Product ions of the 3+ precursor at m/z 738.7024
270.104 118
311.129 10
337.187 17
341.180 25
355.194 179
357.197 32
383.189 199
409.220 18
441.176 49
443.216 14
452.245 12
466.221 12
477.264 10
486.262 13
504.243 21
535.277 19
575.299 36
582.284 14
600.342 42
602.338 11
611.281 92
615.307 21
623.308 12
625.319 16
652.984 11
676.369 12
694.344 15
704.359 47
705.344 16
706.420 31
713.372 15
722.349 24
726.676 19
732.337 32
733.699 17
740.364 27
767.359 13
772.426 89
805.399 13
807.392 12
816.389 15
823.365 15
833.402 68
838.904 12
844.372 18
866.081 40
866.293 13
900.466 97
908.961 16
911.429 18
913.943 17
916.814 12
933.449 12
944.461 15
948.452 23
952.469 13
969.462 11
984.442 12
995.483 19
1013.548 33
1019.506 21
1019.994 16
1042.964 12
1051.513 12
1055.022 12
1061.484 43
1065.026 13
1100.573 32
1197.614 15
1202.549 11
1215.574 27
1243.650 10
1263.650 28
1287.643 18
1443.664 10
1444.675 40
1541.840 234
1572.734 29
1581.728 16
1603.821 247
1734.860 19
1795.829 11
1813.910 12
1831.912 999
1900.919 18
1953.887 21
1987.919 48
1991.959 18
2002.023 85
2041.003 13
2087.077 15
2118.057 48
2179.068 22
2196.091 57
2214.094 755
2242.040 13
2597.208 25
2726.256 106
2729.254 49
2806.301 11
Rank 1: PDGIPMPDKYSLEPVADELK
Conf.: 0.99
Modifications: none | Molecular formula: C99H156N22O33S | Theoretical neutral mass: 2213.0926 Da | Precursor error: -3.3 ppm | Explained intensity: 60% | Cleavages seen: 12 of 19 | Organism: Mus musculus | Measured neutral mass: 2213.085 Da
Fragment ions:
575.30 → y5
900.47 → y8
1013.55 → y9
1100.57 → y10
1263.65 → y11
1603.82 → y14
1734.86 → y15
1831.91 → y16
2002.02 → y18
270.10 → b3
383.19 → b4
611.28 → b6
823.37 → b8
1443.66 → b13
722.35 → b13^2
486.26 → y4-18
1813.91 → y16-18
933.45 → b9-18
969.46 → b18-17^2
2214.09 → precursor
341.18 → internal PDK
441.18 → internal PMPD
504.24 → internal PDKY
625.32 → internal PVADEL
704.36 → internal PDKYSL
732.34 → internal PMPDKY

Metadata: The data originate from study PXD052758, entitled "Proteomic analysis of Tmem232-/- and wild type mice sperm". The analysed material came from Mus musculus. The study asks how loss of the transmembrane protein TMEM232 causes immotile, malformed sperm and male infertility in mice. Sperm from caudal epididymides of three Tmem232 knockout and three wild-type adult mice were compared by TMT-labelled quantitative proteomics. Sample details: material: sperm from caudal epididymis; time: 8 weeks old; multiplexed genotypes: Tmem232 knockout and wild type. Enzymatic digestion was performed using trypsin. Mass spectrometer used: timsTOF Pro. Charge deconvolution was applied to those fragments whose charge was readable.